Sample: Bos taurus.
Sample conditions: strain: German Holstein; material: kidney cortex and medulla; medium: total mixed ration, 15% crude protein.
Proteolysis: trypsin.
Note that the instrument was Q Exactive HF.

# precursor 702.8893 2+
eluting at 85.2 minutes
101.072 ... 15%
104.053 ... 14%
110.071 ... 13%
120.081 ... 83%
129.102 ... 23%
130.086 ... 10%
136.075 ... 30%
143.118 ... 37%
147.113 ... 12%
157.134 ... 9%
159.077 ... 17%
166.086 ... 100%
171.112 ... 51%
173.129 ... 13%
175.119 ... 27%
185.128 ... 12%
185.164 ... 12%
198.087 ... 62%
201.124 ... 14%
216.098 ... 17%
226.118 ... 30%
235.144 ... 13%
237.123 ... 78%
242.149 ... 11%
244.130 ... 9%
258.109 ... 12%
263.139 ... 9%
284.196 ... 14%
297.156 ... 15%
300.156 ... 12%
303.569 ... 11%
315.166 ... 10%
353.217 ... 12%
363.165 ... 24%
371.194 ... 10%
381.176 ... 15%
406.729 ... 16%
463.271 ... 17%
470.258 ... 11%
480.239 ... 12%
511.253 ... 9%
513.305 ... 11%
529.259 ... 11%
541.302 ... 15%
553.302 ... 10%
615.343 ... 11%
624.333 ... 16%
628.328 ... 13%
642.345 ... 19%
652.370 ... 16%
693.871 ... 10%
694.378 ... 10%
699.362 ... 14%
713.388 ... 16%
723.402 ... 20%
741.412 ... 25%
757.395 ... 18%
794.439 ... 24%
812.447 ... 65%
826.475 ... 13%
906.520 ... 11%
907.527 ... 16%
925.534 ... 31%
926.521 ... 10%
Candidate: VALDAASLALVGSAF
Estimated probability: 99%
PTMs: none
Molecular formula: C64H105N15O20
Theoretical neutral mass: 1403.7660 Da
Intensity explained: 67%
Bonds covered: 11 of 14
Protein: Solute carrier family 26 member 1 (SLC26A1, A0A3Q1M3P2)
Protein positions: 485-499
Specificity: one end was not made by the enzyme
Order not fixed by the main ion series: V1-A2, D4-A5, G12-S13
Identified fragments: Imm-F (120.081); a2 (143.118); int(AL-28) (157.134); int(AS) (159.077); y1 (166.086); b2 (171.112); int(SL-28) (173.129); int(AL) (185.128); int(GSA-18) (198.087); int(SL) (201.124); int(GSA) (216.098); int(VGS-18) (226.118); y2 (237.123); int(VGS) (244.130); int(DAA) (258.109); b3 (284.196); int(ALD) (300.156); int(VGSA) (315.166); y4-18 (363.165); int(ALDA) (371.194); y4 (381.176); b5 (470.258); y5 (480.239); a6 (513.305); b6 (541.302); b7 (628.328); parent-17^2 (694.378); b8-18 (723.402); b8 (741.412); b9-18 (794.439); b9 (812.447); b10-18 (907.527); b10 (925.534)